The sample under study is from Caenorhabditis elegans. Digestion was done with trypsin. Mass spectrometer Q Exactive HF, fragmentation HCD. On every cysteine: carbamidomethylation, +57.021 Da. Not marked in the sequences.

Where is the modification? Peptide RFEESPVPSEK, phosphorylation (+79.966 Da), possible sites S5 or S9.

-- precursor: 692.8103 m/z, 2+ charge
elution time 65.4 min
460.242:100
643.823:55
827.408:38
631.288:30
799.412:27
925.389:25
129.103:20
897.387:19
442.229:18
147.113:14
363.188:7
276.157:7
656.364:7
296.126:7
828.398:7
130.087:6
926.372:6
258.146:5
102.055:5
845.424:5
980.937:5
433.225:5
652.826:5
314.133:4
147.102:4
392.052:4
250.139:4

S5 fits y4 at 460.242, y6 at 656.364 and b7 at 925.389; the alternative, S9, fails to. Localized to S5: RFEES[Phospho]PVPSEK.

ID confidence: 99%
Assignments:
102.06: immonium E
129.10: y1-18
130.09: y1-17
147.11: y1
258.15: y2-18
276.16: y2
363.19: y3
433.23: b3
442.23: y4-18
460.24: y4
631.29: b5-98
643.82: precursor-98^2
656.36: y6
827.41: b7-98
897.39: a7
925.39: b7